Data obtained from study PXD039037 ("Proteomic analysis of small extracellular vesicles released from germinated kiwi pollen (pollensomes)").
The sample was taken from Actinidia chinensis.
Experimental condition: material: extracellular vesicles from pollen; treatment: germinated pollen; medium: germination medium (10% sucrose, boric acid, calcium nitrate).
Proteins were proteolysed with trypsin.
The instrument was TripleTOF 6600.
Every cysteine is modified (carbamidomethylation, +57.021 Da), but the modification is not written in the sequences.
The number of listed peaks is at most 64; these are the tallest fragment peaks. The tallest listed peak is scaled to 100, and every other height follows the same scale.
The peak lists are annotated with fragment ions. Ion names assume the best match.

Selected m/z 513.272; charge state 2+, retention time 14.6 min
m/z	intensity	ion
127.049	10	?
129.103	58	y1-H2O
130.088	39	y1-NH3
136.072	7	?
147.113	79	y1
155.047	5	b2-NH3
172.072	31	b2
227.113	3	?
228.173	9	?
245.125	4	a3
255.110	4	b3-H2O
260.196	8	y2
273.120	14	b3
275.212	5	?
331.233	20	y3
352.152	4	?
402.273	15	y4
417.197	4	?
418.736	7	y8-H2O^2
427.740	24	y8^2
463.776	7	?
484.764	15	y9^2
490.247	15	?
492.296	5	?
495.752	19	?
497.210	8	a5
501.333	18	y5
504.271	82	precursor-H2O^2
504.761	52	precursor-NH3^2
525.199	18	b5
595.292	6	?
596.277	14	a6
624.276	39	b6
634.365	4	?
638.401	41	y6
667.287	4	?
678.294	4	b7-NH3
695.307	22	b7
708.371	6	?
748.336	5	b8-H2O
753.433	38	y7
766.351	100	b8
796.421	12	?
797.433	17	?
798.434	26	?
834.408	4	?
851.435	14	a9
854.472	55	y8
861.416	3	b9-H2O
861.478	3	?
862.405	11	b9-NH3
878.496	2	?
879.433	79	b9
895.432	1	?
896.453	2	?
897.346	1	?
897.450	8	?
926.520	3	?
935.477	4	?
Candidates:
1) GNTDHVAAIK (very high)
Modified residues: none | Calculated mass: 1024.5302 Da | Intensity explained: 83% | Protein's organism: Actinidia chinensis | Measured neutral mass: 1024.529 Da